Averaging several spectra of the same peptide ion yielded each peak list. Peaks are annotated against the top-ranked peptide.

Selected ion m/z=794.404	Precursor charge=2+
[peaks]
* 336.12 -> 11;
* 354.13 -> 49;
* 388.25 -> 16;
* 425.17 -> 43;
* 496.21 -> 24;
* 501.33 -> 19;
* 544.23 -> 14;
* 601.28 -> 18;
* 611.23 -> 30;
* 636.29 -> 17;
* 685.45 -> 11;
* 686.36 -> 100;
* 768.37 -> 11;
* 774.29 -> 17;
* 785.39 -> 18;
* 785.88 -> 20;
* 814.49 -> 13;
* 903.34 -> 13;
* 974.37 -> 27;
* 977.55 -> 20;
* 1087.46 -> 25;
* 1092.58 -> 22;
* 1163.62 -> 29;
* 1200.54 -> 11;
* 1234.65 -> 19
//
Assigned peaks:
y4: 388.25
y5: 501.33
y7: 685.45
y8: 814.49
y9: 977.55
y10: 1092.58
y11: 1163.62
y12: 1234.65
y13²⁺: 686.36
b3: 354.13
b4: 425.17
b5: 496.21
b6: 611.23
b7: 774.29
b8: 903.34
b9: 974.37
b10: 1087.46
b10²⁺: 544.23
b11: 1200.54
b12²⁺: 636.29
b3-H2O: 336.12
p-H2O²⁺: 785.39
p-NH3²⁺: 785.88
Suggested sequence: SEHAADYEAIIAAVK (high)
Modified residues: none; Matched intensity: 95%; Bond coverage: 11 of 14; Order taken from the database: S1-E2, A13-K15

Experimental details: Species of origin: Zea mays. Dissociation method: CID.